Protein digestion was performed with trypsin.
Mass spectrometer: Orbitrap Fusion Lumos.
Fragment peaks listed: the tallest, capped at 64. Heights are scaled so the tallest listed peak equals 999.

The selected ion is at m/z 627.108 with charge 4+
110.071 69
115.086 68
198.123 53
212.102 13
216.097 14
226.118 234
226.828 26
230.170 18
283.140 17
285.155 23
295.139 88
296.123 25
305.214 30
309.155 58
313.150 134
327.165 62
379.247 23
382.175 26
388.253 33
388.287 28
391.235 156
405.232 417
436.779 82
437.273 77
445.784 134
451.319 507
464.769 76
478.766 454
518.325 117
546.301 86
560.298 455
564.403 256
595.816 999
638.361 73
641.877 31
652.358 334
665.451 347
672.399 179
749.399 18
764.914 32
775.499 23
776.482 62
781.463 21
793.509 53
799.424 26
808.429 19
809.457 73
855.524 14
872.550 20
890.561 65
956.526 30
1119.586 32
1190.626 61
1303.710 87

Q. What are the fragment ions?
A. 451.319 y1 +K(tmtpro), 564.403 y2 +L, 665.451 y3 +T, 793.509 y4 +Q, 890.561 y5 +P, 445.784 y5 2+, 518.325 b2 +(tmtpro)-VN, 672.399 b4 +PG, 809.457 b5 +H, 405.232 b5 2+, 956.526 b6 +F, 478.766 b6 2+, 1119.586 b7 +Y, 560.298 b7 2+, 1190.626 b8 +A, 595.816 b8 2+, 1303.710 b9 +L, 652.358 b9 2+, 764.914 b11 2+ +PQ, 808.429 b12 2+ +S, 775.499 y4-H2O, 776.482 y4-NH3, 388.253 y4-H2O 2+, 872.550 y5-H2O, 436.779 y5-H2O 2+, 437.273 y5-NH3 2+, 799.424 b12-H2O 2+, 781.463 a5, 198.123 int PQ-CO, 212.102 int NP, 216.097 int QS, 226.118 int PQ, 295.139 int PQS-H2O, 309.155 int PQT-H2O, 313.150 int PQS, 327.165 int PQT, 382.175 int FYA, 110.071 immonium H, 305.214 tag ion

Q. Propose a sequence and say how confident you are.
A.
1. (tmtpro)-VNPGHFYALPQSPQTLK(tmtpro) [99%]

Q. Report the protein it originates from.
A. Aspartate--tRNA(Asp/Asn) ligase (aspS, Q6MI59), residues 227 to 243.

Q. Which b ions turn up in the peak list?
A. b2, b4, b5, b6, b7, b8, b9, b11 and b12.

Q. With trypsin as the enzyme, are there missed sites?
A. None present.

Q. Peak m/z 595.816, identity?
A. m/z 595.816 corresponds to b8 2+, i.e. the first 8 residues (VNPGHFYA), charge 2+.